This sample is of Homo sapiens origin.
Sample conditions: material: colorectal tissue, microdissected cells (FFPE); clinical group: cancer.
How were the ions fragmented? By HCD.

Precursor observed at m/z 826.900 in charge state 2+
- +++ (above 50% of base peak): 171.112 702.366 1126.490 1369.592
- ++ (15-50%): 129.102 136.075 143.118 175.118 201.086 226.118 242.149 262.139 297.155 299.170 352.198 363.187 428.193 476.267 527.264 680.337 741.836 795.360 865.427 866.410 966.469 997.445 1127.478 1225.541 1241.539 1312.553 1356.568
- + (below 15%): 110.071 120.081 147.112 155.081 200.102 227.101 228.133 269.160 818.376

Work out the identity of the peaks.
{"147.112": "y1", "262.139": "y2", "363.187": "y3", "476.267": "y4", "702.366": "y6", "865.427": "y7", "966.469": "y8", "1241.539": "y10", "1312.553": "y11", "1369.592": "y12", "741.836": "y13^2", "171.112": "b2", "129.102": "y1-H2O", "143.118": "a2", "818.376": "precursor-NH3^2", "227.101": "int PE", "242.149": "int AIG", "136.075": "imm Y"}

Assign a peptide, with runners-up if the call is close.
1) VAIGADC[Carbamidomethyl]TYPELTDK (confidence 90%)
Likely also present: PGAAMVEMADGYAVDR, charge 2, m/z 826.87; its peaks: b2 155.081, y1 175.118, b3 226.118, b4 297.155, b5 428.193, b6 527.264, y6 680.337, y7 795.360, y11 1225.541